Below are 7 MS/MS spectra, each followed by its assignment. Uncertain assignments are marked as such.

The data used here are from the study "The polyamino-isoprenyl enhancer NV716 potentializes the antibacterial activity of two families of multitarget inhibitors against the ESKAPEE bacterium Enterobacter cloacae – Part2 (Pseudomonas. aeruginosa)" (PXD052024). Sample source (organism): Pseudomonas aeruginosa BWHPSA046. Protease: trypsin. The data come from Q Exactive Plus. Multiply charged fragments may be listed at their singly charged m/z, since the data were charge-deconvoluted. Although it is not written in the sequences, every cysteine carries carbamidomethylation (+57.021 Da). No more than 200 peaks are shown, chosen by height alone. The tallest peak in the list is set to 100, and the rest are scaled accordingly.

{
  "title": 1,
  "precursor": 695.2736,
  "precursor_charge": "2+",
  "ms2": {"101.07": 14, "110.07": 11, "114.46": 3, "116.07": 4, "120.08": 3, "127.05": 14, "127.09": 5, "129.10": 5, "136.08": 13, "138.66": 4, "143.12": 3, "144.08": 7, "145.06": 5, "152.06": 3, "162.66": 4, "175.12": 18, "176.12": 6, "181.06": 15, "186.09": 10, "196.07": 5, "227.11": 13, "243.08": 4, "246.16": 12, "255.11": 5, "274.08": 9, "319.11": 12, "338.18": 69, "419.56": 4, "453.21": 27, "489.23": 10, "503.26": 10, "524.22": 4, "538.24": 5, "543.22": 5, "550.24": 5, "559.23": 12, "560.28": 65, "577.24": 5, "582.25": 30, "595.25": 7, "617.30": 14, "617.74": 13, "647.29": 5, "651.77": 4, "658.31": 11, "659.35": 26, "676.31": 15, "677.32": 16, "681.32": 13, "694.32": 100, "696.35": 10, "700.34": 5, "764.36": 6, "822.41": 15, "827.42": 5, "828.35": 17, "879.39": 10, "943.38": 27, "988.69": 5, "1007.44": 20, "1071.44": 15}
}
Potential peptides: no confident match

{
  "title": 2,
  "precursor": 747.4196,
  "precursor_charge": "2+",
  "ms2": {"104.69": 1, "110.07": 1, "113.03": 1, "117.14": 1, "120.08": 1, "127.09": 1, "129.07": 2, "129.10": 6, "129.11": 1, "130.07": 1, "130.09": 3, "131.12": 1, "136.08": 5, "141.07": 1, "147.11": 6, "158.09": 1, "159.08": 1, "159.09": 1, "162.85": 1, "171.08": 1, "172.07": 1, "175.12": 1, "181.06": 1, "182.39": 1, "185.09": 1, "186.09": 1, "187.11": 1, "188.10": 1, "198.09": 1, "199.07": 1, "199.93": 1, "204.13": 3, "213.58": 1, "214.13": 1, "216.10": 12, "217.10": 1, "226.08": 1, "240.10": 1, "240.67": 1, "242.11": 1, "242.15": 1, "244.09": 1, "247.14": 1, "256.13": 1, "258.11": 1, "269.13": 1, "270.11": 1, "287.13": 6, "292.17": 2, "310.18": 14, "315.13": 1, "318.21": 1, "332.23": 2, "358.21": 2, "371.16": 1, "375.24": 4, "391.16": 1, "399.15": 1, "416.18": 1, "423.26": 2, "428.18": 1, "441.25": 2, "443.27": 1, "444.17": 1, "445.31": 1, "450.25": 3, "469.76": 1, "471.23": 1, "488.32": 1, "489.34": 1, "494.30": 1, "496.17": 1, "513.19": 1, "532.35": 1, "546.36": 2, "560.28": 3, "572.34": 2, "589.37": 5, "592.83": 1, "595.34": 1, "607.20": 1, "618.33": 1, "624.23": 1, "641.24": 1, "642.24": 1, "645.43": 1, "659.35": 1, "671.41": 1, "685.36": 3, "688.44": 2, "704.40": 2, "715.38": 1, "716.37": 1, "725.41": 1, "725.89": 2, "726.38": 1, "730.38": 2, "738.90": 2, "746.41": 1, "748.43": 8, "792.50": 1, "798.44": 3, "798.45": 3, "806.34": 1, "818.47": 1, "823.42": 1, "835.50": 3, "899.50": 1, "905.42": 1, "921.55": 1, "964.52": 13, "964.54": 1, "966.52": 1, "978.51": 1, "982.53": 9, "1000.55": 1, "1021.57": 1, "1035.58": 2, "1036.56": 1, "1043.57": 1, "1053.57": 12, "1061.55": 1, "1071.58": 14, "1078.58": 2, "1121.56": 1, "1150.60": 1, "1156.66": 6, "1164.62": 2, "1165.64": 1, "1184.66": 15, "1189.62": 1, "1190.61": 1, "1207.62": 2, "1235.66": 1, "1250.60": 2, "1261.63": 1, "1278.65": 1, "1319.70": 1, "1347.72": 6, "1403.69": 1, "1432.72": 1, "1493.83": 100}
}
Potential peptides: none found

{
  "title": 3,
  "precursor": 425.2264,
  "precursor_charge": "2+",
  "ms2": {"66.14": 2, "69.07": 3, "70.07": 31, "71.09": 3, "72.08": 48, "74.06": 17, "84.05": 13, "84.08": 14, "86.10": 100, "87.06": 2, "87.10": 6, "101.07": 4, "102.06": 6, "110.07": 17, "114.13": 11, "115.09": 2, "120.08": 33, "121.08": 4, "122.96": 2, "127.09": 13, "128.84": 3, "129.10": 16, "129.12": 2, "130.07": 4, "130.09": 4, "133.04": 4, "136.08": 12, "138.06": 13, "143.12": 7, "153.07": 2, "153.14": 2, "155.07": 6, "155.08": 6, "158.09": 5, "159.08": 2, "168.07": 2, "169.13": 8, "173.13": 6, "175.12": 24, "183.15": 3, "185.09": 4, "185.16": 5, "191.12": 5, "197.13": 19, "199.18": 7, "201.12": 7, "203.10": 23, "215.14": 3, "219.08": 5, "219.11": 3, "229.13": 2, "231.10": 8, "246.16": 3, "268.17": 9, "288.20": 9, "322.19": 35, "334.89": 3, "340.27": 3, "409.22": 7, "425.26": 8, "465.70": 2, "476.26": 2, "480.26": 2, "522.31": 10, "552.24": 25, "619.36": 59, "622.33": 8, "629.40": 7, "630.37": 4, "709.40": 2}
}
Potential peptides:
1) TEPLSFR: moderate, 80%
Peak identities: 70.07: immonium P | 74.06: a1 | 84.05: immonium E-H2O | 86.10: immonium L/I | 87.10: immonium L/I iso1 | 102.06: immonium E | 120.08: immonium F | 121.08: immonium F iso1 | 158.09: y1-NH3 | 173.13: internal-LS-CO | 175.12: y1 | 201.12: internal-LS | 203.10: a2 | 231.10: b2 | 322.19: y2 | 409.22: y3 | 522.31: y4 | 619.36: y5

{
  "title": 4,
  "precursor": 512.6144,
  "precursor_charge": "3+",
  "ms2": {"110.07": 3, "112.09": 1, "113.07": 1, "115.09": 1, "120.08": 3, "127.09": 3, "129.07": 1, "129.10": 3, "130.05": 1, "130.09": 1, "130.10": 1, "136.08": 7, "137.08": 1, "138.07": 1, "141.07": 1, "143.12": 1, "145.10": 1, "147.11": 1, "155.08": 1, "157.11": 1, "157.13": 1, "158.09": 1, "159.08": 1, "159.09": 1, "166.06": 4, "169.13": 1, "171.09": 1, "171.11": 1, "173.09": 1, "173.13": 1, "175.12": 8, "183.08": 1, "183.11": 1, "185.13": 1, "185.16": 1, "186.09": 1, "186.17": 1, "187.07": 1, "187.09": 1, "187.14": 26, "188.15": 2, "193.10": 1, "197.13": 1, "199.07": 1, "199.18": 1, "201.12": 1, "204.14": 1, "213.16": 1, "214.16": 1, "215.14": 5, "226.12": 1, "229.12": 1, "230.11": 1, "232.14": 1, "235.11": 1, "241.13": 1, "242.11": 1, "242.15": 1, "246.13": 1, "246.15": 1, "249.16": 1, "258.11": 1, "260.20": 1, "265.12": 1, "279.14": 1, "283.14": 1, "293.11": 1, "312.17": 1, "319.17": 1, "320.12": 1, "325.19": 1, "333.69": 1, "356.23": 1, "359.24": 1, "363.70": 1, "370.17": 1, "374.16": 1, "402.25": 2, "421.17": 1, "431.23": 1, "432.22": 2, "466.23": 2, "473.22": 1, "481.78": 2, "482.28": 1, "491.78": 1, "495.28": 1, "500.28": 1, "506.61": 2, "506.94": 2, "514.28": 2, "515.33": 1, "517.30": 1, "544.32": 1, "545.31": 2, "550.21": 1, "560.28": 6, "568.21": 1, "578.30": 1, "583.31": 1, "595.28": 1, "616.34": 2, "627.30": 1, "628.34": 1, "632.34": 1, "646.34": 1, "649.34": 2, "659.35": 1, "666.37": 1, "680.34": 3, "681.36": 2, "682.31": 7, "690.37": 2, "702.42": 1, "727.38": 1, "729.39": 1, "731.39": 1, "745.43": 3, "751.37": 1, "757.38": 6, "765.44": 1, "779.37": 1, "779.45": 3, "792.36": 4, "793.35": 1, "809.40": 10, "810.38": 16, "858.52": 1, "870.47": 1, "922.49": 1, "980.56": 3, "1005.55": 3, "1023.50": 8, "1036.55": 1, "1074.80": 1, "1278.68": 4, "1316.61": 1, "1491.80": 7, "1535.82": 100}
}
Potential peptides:
1) TRLEQEIATYRR: high, 90%
Elemental formula: C65H110N22O21; Precursor error: -0.1 ppm; Backbone bonds with an ion: 7 of 11
Peak identities: 112.09: immonium R-NH3 | 136.08: immonium Y | 137.08: immonium Y iso1 | 157.11: y1-H2O | 158.09: y1-NH3 | 175.12: y1 | 241.13: b2-NH3 | 333.69: y5++ | 482.28: b4-H2O | 500.28: b4 | 506.61: parent-H2O+++ | 506.94: parent-NH3+++ | 578.30: y4-NH3 | 583.31: y9++ | 628.34: b5 | 649.34: y5-NH3 | 666.37: y5 | 681.36: b11++ | 729.39: a6 | 757.38: b6 | 779.45: y6 | 870.47: b7 | 1036.55: y8 | 1278.68: y10 | 1535.82: parent

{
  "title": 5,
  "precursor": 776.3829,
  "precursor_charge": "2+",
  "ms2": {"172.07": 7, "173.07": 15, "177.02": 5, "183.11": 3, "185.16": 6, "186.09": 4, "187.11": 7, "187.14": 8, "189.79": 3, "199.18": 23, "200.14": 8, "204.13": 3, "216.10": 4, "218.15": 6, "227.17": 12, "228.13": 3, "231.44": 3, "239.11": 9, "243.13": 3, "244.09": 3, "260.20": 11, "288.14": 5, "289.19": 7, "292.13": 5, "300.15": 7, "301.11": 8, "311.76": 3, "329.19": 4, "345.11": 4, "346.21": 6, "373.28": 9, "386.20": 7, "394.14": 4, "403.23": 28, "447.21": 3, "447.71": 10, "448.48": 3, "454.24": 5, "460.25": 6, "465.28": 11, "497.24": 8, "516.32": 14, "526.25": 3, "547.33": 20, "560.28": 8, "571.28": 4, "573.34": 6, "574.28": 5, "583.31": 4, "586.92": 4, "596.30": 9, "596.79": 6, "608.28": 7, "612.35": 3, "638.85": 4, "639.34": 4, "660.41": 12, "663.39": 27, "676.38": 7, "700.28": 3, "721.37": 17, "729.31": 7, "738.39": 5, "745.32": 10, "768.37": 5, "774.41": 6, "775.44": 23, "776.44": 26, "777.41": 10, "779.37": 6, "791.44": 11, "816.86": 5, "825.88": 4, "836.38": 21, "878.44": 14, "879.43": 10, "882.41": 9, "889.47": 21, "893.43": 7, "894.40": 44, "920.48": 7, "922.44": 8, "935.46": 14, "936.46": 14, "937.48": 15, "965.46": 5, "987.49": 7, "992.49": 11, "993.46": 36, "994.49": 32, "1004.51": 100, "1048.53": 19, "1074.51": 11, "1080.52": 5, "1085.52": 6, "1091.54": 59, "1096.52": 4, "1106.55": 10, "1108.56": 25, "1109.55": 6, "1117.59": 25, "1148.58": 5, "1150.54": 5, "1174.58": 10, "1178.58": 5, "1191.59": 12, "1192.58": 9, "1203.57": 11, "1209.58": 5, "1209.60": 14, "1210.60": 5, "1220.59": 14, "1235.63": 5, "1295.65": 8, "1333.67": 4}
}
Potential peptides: no peptide assigned

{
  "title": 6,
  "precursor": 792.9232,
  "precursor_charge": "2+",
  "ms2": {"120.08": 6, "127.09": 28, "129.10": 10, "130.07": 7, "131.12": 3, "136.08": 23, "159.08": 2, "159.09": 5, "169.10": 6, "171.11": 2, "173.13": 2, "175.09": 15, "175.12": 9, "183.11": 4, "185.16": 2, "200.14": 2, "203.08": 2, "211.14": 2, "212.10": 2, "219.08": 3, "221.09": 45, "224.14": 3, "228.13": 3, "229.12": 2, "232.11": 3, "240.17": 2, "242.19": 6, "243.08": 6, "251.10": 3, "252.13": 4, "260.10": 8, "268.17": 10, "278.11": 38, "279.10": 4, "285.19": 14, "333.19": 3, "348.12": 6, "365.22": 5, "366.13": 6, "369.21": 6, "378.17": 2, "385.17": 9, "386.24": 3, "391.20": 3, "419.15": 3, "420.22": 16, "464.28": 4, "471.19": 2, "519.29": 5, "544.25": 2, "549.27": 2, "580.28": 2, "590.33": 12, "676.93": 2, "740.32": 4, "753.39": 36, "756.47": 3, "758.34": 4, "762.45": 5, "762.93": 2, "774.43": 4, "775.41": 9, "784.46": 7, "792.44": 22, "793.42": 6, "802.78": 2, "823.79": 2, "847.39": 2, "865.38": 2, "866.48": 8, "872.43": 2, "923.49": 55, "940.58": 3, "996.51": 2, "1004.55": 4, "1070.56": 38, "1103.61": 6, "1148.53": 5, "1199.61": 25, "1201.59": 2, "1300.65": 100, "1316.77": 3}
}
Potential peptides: not identified

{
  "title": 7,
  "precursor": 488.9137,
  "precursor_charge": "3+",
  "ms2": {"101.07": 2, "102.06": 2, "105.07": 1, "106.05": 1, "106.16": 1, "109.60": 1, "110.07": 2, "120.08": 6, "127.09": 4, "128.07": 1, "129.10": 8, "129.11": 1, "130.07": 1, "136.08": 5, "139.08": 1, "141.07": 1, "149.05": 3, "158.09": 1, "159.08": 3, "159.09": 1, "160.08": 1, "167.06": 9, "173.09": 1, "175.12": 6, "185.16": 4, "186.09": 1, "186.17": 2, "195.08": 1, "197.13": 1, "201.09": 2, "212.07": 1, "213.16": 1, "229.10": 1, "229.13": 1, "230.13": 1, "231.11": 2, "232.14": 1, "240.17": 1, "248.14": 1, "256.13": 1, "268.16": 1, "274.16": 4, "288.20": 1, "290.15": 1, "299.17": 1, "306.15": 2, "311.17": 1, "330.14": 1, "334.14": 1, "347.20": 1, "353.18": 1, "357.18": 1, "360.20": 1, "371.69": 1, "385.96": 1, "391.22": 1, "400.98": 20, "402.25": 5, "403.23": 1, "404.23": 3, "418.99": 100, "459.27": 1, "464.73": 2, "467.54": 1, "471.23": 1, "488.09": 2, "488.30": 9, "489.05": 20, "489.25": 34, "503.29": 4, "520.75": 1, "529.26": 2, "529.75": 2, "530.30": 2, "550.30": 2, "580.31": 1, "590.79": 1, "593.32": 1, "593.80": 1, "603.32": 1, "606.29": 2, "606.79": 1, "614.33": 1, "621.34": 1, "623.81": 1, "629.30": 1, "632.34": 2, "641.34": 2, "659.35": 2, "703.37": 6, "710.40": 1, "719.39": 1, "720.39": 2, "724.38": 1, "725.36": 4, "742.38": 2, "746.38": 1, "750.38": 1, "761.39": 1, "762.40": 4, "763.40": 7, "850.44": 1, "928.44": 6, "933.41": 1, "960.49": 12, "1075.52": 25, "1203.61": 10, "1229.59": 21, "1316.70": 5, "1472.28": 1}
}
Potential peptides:
1) FASLAGCVEAAVGGR: moderate, 80%
Peak identities: 102.06: immonium E | 120.08: immonium F | 158.09: y1-NH3 | 175.12: y1 | 232.14: y2 | 306.15: b3 | 459.27: y5 | 530.30: y6 | 623.81: y13++ | 641.34: y7-H2O | 659.35: y7 | 1229.59: y13-NH3